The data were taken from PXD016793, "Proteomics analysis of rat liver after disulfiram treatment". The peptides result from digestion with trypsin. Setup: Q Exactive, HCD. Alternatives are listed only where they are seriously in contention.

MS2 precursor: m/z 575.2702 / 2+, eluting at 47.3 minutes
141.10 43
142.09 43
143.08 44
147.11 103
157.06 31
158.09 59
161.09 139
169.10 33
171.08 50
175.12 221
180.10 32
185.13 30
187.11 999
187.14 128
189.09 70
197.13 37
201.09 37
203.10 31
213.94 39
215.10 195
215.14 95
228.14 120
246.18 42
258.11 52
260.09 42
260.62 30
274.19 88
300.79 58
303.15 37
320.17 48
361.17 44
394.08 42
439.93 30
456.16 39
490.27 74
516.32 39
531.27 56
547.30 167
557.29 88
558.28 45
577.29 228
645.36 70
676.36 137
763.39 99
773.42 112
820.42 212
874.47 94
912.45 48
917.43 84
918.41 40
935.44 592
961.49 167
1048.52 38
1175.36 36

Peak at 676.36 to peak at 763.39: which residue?
For a gap of 87.03, the match is serine (S), with residue mass 87.03.

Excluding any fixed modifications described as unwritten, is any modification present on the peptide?
No, there is none to report.

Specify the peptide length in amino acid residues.
Peptide length = 11 residues.

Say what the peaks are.
158.09 is y1-NH3 | 175.12 is y1 | 187.11 is a2 | 215.10 is b2 | 260.09 is int DGS | 274.19 is y2 | 361.17 is int SVSS | 490.27 is y4 | 577.29 is y5 | 676.36 is y6 | 763.39 is y7 | 820.42 is y8 | 917.43 is y9-H2O | 935.44 is y9

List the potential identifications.
DVDGSVSSEVR (confidence 90%)